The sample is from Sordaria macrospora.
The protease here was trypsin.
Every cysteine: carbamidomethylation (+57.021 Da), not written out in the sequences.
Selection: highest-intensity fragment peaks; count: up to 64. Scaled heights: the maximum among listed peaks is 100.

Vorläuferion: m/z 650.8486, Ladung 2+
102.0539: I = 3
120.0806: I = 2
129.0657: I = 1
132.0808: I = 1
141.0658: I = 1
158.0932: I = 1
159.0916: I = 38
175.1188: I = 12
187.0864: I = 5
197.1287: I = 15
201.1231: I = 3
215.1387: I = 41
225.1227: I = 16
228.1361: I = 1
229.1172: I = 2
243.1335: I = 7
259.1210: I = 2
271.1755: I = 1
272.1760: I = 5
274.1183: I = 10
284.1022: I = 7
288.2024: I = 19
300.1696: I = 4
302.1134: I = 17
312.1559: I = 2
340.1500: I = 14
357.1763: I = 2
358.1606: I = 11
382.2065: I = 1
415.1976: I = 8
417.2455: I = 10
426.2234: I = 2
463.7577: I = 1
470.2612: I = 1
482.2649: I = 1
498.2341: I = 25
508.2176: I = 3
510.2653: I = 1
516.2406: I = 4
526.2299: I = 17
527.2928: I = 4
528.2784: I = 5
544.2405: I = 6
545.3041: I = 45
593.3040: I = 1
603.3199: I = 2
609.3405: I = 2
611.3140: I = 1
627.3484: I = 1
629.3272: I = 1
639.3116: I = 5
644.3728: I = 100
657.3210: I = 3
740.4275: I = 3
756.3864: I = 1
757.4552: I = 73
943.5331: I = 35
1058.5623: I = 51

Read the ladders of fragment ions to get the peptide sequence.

Precursor (2+) at m/z 650.8486: neutral mass 1299.683 Da.

With water plus a proton (19.018) as the starting point, the y ladder from the C-terminus reads:
y1 175.1188: +156.1010 = R
y2 288.2024: +113.0836 = L/I
y3 417.2455: +129.0431 = E
y4 545.3041: +128.0586 = Q
y5 644.3728: +99.0687 = V
y6 757.4552: +113.0824 = L/I
y7 943.5331: +186.0779 = W
y8 1058.5623: +115.0292 = D
MH+ exceeds the last y ion by 242.13, corresponding to perhaps E + L/I, or K + N (order unknown)

From the N-terminus, the b series, with one proton (1.007) as its origin:
b2 243.1335: +242.1262 = perhaps E + L/I, or K + N (order unknown)
b3 358.1606: +115.0271 = D
b4 544.2405: +186.0799 = W
b5 657.3210: +113.0805 = L/I
b6 756.3864: +99.0654 = V

Sequence with mass gaps: [gap 242.1262]DWLVQELR. L stands for leucine or isoleucine, which have the same mass.

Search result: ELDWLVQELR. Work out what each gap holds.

EL accounts for the 242.1262 gap (calc. 242.127).
Its calculated mass is 1299.682 Da, and the precursor gives 1299.683.

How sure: confident
Annotated peaks: 175.1188 (y1) | 288.2024 (y2) | 417.2455 (y3) | 545.3041 (y4) | 644.3728 (y5) | 757.4552 (y6) | 943.5331 (y7) | 1058.5623 (y8) | 243.1335 (b2) | 358.1606 (b3) | 544.2405 (b4) | 657.3210 (b5) | 756.3864 (b6) | 158.0932 (y1-NH3) | 271.1755 (y2-NH3) | 527.2928 (y4-H2O) | 528.2784 (y4-NH3) | 627.3484 (y5-NH3) | 740.4275 (y6-NH3) | 463.7577 (y7-NH3²⁺) | 225.1227 (b2-H2O) | 340.1500 (b3-H2O) | 526.2299 (b4-H2O) | 639.3116 (b5-H2O) | 102.0539 (a1) | 215.1387 (a2) | 629.3272 (a5) | 201.1231 (internal-LD-CO) | 228.1361 (internal-VQ) | 229.1172 (internal-LD) | 272.1760 (internal-WL-CO) | 274.1183 (internal-DW-CO) | 300.1696 (internal-WL) | 302.1134 (internal-DW) | 357.1763 (internal-VQE) | 415.1976 (internal-LDW) | 470.2612 (internal-LVQE) | 159.0916 (Imm-W)